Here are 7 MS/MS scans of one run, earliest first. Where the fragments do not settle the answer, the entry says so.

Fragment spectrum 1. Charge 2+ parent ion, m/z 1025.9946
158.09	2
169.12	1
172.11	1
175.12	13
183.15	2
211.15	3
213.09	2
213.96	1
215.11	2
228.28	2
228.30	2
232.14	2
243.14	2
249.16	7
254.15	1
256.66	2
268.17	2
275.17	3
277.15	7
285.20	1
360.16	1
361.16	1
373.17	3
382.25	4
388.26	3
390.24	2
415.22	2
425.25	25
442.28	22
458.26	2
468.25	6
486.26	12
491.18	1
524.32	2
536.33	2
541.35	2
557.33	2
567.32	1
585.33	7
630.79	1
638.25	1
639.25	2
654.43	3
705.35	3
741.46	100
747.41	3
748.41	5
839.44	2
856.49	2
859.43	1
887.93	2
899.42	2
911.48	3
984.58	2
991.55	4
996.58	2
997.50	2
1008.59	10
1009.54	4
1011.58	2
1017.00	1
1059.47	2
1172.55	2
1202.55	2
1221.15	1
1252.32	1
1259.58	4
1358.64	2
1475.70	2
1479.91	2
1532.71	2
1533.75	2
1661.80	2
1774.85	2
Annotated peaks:
mz,ion
175.12,y(1) +R
705.35,y(7)
899.42,y(8) +H[Carbamidomethyl]
1059.47,y(9) +C[Carbamidomethyl]
1172.55,y(10) +L
1259.58,y(11) +S
1358.64,y(12) +V
1532.71,y(14) +SS
1774.85,y(16) +LE
887.93,y(16)^2+
277.15,b(2) +YI
390.24,b(3) +L
158.09,y(1)-NH3
249.16,a(2)
1017.00,parent-H2O^2+
Best hit: YILESSVSLC[Carbamidomethyl]H[Carbamidomethyl]SSLGADR [moderate, 75%]

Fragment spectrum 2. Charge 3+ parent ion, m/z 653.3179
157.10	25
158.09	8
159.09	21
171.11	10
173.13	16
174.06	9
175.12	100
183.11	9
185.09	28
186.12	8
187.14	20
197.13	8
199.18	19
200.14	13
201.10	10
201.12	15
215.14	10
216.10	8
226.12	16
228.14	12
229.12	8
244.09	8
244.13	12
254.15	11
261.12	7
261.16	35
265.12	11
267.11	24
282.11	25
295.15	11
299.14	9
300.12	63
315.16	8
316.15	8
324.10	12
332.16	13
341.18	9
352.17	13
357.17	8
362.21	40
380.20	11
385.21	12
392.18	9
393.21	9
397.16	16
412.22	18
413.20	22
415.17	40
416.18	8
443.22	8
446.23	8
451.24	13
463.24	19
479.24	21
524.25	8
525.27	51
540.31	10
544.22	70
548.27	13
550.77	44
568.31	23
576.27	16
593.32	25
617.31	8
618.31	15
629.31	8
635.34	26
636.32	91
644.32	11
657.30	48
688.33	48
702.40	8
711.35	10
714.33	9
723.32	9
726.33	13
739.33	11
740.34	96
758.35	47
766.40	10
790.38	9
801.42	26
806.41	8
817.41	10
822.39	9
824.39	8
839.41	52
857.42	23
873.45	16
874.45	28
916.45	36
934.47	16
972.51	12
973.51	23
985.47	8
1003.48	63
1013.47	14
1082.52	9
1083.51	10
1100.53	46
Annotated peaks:
mz,ion
261.16,y(2) +NK
362.21,y(3) +T
525.27,y(4) +Y
688.33,y(5) +Y
801.42,y(6) +L
916.45,y(7) +D
1003.48,y(8) +S
1100.53,y(9) +P
550.77,y(9)^2+
415.17,b(3) +NYH
544.22,b(4) +E
657.30,b(5) +I
758.35,b(6) +T
857.42,b(7) +V
244.13,y(2)-NH3
985.47,y(8)-H2O
1082.52,y(9)-H2O
1083.51,y(9)-NH3
397.16,b(3)-H2O
740.34,b(6)-H2O
839.41,b(7)-H2O
629.31,a(5)
282.11,int PSD-H2O
300.12,int PSD
316.15,int SDL
385.21,int TVPS
392.18,int DLY
413.20,int PSDL
576.27,int PSDLY
739.33,int PSDLYY
Best hit: NYHEITVPSDLYYTNK at M+1 [very high, 99%]
Modifications: none
Chemical formula: C89H129N21O29

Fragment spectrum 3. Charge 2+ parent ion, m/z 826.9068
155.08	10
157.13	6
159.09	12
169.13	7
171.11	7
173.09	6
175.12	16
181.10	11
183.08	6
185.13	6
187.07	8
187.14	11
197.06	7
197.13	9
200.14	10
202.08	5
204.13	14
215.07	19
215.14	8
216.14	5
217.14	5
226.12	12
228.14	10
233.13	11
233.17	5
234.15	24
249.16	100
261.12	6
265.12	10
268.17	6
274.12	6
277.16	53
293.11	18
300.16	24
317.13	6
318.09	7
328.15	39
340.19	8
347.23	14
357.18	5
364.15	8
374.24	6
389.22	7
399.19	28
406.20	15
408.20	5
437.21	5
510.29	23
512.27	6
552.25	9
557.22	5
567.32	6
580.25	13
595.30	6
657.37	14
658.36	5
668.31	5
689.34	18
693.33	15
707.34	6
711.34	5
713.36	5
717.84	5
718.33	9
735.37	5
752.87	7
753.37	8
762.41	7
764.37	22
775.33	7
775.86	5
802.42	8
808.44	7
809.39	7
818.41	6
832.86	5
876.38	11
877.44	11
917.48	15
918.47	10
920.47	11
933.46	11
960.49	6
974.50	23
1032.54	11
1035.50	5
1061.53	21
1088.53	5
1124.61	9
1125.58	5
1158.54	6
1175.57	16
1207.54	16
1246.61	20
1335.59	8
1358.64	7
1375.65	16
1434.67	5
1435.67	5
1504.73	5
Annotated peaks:
mz,ion
234.15,y(2) +SK
347.23,y(3) +L
510.29,y(4) +Y
657.37,y(5) +F
917.48,y(7) +PY
974.50,y(8) +G
1061.53,y(9) +S
1175.57,y(10) +N
1246.61,y(11) +A
1375.65,y(12) +E
277.16,b(2) +LY
406.20,b(3) +E
216.14,y(2)-H2O
802.42,y(6)-H2O
1158.54,y(10)-NH3
1358.64,y(12)-NH3
249.16,a(2)
364.15,int YEA
408.20,int PYF
Best hit: LYEANSGPYFYLSK at M+1 [very high, 99%]
Modifications: none
Chemical formula: C79H110N16O23

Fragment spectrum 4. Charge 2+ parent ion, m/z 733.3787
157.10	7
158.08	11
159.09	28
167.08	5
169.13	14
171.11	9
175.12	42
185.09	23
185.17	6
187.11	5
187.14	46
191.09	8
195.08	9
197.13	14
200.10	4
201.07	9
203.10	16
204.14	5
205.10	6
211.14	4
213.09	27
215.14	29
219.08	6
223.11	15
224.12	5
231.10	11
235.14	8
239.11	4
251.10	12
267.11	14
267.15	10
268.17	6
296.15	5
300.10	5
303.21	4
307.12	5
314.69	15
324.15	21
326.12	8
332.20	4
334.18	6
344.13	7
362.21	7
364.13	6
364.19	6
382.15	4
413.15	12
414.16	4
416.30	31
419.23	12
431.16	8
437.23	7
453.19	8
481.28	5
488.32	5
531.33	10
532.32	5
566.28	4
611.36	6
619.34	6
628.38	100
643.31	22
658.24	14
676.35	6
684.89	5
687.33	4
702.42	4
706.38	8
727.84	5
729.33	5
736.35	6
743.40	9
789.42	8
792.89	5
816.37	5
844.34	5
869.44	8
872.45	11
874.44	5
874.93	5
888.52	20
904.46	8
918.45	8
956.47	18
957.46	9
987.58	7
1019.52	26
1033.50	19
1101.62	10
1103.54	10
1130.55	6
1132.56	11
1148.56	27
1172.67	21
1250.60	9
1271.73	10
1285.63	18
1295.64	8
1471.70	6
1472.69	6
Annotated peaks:
mz,ion
175.12,y(1) +R
676.35,y(5)
789.42,y(6) +L
904.46,y(7) +D
1033.50,y(8) +E
1132.56,y(9) +V
1295.64,y(10) +Y
171.11,b(2) +AV
334.18,b(3) +Y
159.09,imm. W
Best hit: AVYVEDLWVSER [moderate, 80%]

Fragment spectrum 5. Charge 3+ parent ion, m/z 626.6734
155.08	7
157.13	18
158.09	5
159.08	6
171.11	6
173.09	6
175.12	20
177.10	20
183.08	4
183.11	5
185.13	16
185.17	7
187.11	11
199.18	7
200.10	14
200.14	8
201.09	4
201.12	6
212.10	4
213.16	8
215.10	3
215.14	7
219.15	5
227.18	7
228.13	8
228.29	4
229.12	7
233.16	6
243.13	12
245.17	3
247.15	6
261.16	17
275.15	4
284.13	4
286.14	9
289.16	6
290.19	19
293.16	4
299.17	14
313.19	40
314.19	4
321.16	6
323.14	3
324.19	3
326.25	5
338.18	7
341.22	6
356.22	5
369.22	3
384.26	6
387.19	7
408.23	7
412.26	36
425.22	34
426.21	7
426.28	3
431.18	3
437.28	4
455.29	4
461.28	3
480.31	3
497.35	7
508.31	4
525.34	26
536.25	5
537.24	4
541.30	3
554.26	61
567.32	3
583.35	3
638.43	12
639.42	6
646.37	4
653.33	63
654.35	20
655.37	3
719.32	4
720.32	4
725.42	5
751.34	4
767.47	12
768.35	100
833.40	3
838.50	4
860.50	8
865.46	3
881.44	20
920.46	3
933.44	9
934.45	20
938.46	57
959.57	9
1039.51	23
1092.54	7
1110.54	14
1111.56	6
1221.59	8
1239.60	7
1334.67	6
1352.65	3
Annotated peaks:
mz,ion
175.12,y(1) +R
338.18,y(2) +Y
425.22,y(3) +S
554.26,y(4) +E
653.33,y(5) +V
768.35,y(6) +D
881.44,y(7) +L
938.46,y(8) +G
1039.51,y(9) +T
1110.54,y(10) +A
1239.60,y(11) +E
185.13,b(2) +IA
313.19,b(3) +Q
412.26,b(4) +V
525.34,b(5) +I
638.43,b(6) +L
767.47,b(7) +E
838.50,b(8) +A
158.09,y(1)-NH3
321.16,y(2)-NH3
536.25,y(4)-H2O
920.46,y(8)-H2O
1092.54,y(10)-H2O
1334.67,y(12)-H2O
508.31,b(5)-NH3
157.13,a(2)
384.26,a(4)
497.35,a(5)
155.08,int AT-H2O
159.08,int TG
171.11,int GL
173.09,int AT
183.08,int EA-H2O
185.17,int VI-CO
187.11,int DV-CO
199.18,int IL-CO
200.10,int AQ
200.14,int QV-CO
201.09,int EA
201.12,int LD-CO
213.16,int VI
215.10,int DV
215.14,int LE-CO
227.18,int IL
228.13,int QV
229.12,int LD
243.13,int LE
286.14,int GLD
299.17,int AQV
326.25,int VIL
341.22,int QVI
356.22,int ILE
387.19,int TGLD
431.18,int DVES
455.29,int VILE
Best hit: IAQVILEATGLDVESYR at M+1 [very high, 99%]
Modifications: none
Chemical formula: C83H137N21O28

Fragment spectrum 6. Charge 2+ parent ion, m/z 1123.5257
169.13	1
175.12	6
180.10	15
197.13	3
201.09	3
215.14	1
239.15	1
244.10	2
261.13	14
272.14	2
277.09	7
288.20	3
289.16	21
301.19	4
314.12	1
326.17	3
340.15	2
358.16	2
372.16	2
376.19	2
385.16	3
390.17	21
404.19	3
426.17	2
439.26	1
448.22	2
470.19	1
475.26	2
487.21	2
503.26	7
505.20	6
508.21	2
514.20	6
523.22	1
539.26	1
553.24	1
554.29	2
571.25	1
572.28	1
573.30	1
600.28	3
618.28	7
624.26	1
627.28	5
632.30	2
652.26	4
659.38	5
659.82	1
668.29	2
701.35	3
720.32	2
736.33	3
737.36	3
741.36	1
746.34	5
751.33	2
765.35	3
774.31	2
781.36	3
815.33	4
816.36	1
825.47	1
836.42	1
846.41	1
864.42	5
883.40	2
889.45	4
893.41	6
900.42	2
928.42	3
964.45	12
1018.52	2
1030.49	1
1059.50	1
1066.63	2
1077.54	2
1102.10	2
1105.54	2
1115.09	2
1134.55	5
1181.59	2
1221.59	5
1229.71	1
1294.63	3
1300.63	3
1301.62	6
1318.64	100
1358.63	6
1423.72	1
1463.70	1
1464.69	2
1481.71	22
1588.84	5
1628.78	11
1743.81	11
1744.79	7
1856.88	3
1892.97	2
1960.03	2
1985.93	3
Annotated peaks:
mz,ion
175.12,y(1) +R
289.16,y(2) +N
404.19,y(3) +D
632.30,y(5) +EV
746.34,y(6) +N
893.41,y(7) +F
964.45,y(8) +A
1077.54,y(9) +I
1134.55,y(10) +G
1221.59,y(11) +S
1318.64,y(12) +P
659.82,y(12)^2+
1481.71,y(13) +Y
741.36,y(13)^2+
1628.78,y(14) +F
1856.88,y(16) +LD
1985.93,y(17) +E
261.13,b(2) +LM[Oxidation]
390.17,b(3) +E
503.26,b(4) +L
618.28,b(5) +D
765.35,b(6) +F
928.42,b(7) +Y
1743.81,b(15)
272.14,y(2)-NH3
1300.63,y(12)-H2O
1301.62,y(12)-NH3
1463.70,y(13)-H2O
197.13,b(2)-CH4SO
326.17,b(3)-CH4SO
372.16,b(3)-H2O
439.26,b(4)-CH4SO
554.29,b(5)-CH4SO
600.28,b(5)-H2O
701.35,b(6)-CH4SO
864.42,b(7)-CH4SO
475.26,a(4)
737.36,a(6)
900.42,a(7)
277.09,int M[Oxidation]E
340.15,int ELD-H2O
358.16,int ELD
376.19,int LDF
426.17,int DFY
505.20,int M[Oxidation]ELD
523.22,int DFYP
573.30,int PSGIAF
1464.69,y(13)-H2O M+1
Best hit: LM[Oxidation]ELDFYPSGIAFNEVDNR [moderate, 75%]

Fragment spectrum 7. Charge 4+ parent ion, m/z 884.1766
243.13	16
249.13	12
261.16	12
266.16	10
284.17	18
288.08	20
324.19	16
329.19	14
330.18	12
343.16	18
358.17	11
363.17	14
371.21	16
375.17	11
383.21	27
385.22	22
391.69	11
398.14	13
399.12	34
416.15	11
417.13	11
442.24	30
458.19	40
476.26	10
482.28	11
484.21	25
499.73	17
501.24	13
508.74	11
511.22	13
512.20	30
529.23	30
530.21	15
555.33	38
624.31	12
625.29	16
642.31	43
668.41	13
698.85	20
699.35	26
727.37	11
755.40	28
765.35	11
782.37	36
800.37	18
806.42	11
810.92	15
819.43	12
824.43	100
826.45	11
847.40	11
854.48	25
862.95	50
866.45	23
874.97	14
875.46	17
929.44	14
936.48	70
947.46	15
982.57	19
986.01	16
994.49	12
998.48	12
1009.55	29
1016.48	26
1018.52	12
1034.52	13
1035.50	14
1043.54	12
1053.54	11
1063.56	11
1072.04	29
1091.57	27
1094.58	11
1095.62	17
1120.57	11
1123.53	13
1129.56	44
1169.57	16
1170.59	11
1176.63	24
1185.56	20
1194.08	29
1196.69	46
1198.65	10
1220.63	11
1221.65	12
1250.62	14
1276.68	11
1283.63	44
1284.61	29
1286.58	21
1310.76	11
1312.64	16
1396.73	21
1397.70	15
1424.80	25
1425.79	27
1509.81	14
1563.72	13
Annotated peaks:
mz,ion
284.17,y(2) +HK
385.22,y(3) +T
555.33,y(5) +AV
727.37,y(7) +GN[Deamidated]
243.13,y(7)^3+
824.43,y(8) +P
1009.55,y(10) +GK
1169.57,y(11) +C[Carbamidomethyl]
1283.63,y(12) +N
1396.73,y(13) +I
698.85,y(13)^2+
1509.81,y(14) +L
755.40,y(14)^2+
819.43,y(15)^2+ +Q
862.95,y(16)^2+ +S
936.48,y(17)^2+ +F
986.01,y(18)^2+ +V
1043.54,y(19)^2+ +D
1072.04,y(20)^2+ +G
1129.56,y(21)^2+ +D
1194.08,y(22)^2+ +E
1250.62,y(23)^2+ +L
416.15,b(4)
529.23,b(5) +I
642.31,b(6) +L
800.37,b(8) +GT
947.46,b(9) +F
1563.72,b(15)
266.16,y(2)-H2O
806.42,y(8)-H2O
810.92,y(15)-NH3^2+
1034.52,y(19)-H2O^2+
1120.57,y(21)-H2O^2+
1185.56,y(22)-NH3^2+
398.14,b(4)-H2O
399.12,b(4)-NH3
511.22,b(5)-H2O
512.20,b(5)-NH3
624.31,b(6)-H2O
625.29,b(6)-NH3
782.37,b(8)-H2O
929.44,b(9)-H2O
1016.48,b(10)-H2O
249.13,int TF
288.08,int GDD
329.19,int SQL
363.17,int FSQ
699.35,y(13)^2+ M+1
Best hit: QGDDILGTFSLEDGDVFSQLINC[Carbamidomethyl]GKPGN[Deamidated]AVTHK [very high, 98%]
Modifications: carbamidomethylation on C23 and deamidation on N28
Chemical formula: C152H237N41O54S

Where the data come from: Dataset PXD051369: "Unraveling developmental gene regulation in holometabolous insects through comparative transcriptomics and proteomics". Sample from Bombyx mori. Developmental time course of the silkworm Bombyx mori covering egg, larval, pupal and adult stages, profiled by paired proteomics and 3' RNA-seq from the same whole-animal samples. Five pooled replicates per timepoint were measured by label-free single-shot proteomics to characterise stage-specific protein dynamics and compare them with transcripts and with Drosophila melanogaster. Experimental condition: material: whole animal; time: pupa, day 3 post-pupation; stage: pupa. Protein digestion was performed with trypsin. Instrument: Orbitrap Exploris 480, HCD.